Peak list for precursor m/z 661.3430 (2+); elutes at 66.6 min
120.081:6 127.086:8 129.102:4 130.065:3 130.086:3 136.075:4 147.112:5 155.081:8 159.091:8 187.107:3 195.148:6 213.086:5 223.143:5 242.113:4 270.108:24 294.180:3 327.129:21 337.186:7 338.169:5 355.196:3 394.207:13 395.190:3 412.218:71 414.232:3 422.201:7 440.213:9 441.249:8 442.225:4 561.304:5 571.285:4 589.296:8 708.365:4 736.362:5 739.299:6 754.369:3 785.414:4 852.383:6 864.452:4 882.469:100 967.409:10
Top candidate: GPDGIPGSSLFFK
Match probability: 99%
Modified residues: none | Formula: C62H92N14O18 | Calculated monoisotopic mass: 1320.6714 Da | Error: +0.0 ppm | Bonds covered: 8 of 12 | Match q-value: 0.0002 | Residues the ladder does not order: G1-P2, G7-L10
Annotation: 120.08 Imm-F | 127.09 a2 | 129.10 y1-18 | 130.09 y1-17 | 147.11 y1 | 155.08 b2 | 213.09 int(PD) | 242.11 a3 | 270.11 b3 | 294.18 y2 | 327.13 b4 | 355.20 int(IPGS) | 412.22 a5 | 422.20 b5-18 | 440.21 b5 | 441.25 y3 | 442.23 int(PGSSL) | 589.30 int(PGSSLF) | 785.41 y7 | 864.45 y8-18 | 882.47 y8

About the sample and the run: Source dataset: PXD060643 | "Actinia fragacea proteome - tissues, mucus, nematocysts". The material is from Actinia fragacea. Proteins were proteolysed with trypsin. Data were collected on Q Exactive HF.